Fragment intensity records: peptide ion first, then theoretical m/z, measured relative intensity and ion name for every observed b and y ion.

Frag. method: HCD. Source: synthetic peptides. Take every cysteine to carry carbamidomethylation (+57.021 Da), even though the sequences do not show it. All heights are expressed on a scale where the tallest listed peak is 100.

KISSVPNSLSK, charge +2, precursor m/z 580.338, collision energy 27
-----
918.489=100.0 y9
645.357=61.1 y6
1031.573=33.3 y10
242.186=16.7 b2
515.319=16.7 b5
234.145=11.1 y2
831.457=11.1 y8
744.425=5.6 y7
926.531=5.6 b9
-----

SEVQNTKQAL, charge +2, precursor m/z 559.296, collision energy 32
-----
217.082=100.0 b2
674.383=23.0 y6
132.102=21.0 y1
316.150=14.0 b3
203.139=13.0 y2
802.442=13.0 y7
459.293=11.0 y4
901.510=10.0 y8
560.340=9.0 y5
915.453=9.0 b8
659.299=7.0 b6
787.394=5.0 b7
986.490=5.0 b9
331.198=4.0 y3
444.209=3.0 b4
458.230=3.0 b8²⁺
558.252=3.0 b5
401.725=2.0 y7²⁺
-----

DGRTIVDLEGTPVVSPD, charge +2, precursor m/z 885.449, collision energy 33
-----
231.098=100.0 y2
318.130=39.0 y3
1157.580=24.0 b11
757.384=19.0 b7
1452.769=14.0 b14
1539.801=13.0 b15
1353.701=12.0 b13
999.511=11.0 b9
613.319=8.0 y6
642.357=7.0 b6
870.468=6.0 b8
1056.532=5.0 b10
579.293=4.0 b11²⁺
500.259=3.0 b9²⁺
543.289=3.0 b5
435.738=2.0 b8²⁺
528.770=2.0 b10²⁺
627.820=2.0 b12²⁺
329.157=1.0 b3
417.198=1.0 y4
430.204=1.0 b4
677.354=1.0 b13²⁺
-----

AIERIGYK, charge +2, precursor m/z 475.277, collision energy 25
-----
147.113=100.0 y1
185.128=66.0 b2
765.425=49.0 y6
803.441=28.0 b7
640.378=22.0 b6
367.198=20.0 y3
310.176=19.0 y2
470.272=17.0 b4
636.383=14.0 y5
480.282=12.0 y4
583.356=10.0 b5
383.216=7.0 y6²⁺
314.171=6.0 b3
439.758=4.0 y7²⁺
318.695=3.0 y5²⁺
-----